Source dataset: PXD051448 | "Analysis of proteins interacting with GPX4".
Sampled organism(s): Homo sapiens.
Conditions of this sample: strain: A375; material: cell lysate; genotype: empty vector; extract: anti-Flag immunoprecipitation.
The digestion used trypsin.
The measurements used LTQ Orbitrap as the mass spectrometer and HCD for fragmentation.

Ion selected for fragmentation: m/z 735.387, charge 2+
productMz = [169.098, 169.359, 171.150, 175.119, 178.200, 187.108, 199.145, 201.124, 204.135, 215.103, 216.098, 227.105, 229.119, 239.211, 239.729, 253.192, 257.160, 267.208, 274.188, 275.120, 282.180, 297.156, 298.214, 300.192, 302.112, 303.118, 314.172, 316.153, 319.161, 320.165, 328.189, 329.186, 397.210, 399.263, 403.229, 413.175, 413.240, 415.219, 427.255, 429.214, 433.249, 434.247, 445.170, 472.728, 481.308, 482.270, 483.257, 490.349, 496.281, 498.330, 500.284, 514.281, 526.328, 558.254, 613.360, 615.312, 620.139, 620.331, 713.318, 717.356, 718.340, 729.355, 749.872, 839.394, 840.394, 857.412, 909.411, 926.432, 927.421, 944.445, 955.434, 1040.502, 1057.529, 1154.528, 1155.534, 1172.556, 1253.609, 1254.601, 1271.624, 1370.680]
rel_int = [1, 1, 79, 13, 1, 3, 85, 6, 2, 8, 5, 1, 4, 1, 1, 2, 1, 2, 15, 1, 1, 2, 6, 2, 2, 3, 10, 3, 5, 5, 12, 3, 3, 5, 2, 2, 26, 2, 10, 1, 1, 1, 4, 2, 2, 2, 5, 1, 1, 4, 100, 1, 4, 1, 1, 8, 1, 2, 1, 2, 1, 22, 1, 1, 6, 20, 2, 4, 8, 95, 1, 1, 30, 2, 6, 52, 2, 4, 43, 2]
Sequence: VVVDISQNDPEVR - very strong, 99%
Modifications: none
Molecular formula: C62H104N18O23
Intensity explained: 91%
Bonds covered: 11 of 12
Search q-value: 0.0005
Precursor neutral mass: 1468.759 Da
Residues the ladder does not order: none
Fragment assignments:
- 171.150: a2
- 175.119: y1
- 187.108: internal VD-CO
- 199.145: b2
- 201.124: internal IS
- 215.103: internal VD
- 216.098: internal SQ
- 227.105: internal PE
- 229.119: internal DI
- 257.160: y2-NH3
- 274.188: y2
- 298.214: b3
- 314.172: internal VVD
- 316.153: internal DIS
- 328.189: internal VDI
- 329.186: internal ISQ
- 403.229: y3
- 413.240: b4
- 415.219: internal VDIS
- 427.255: internal VVDI
- 429.214: y7 2+
- 445.170: internal SQND
- 472.728: y8 2+
- 482.270: y4-H2O
- 483.257: y4-NH3
- 498.330: a5
- 500.284: y4
- 526.328: b5
- 613.360: b6
- 615.312: y5
- 729.355: y6
- 840.394: y7-NH3
- 857.412: y7
- 926.432: y8-H2O
- 927.421: y8-NH3
- 944.445: y8
- 1040.502: y9-NH3
- 1057.529: y9
- 1155.534: y10-NH3
- 1172.556: y10
- 1253.609: y11-H2O
- 1254.601: y11-NH3
- 1271.624: y11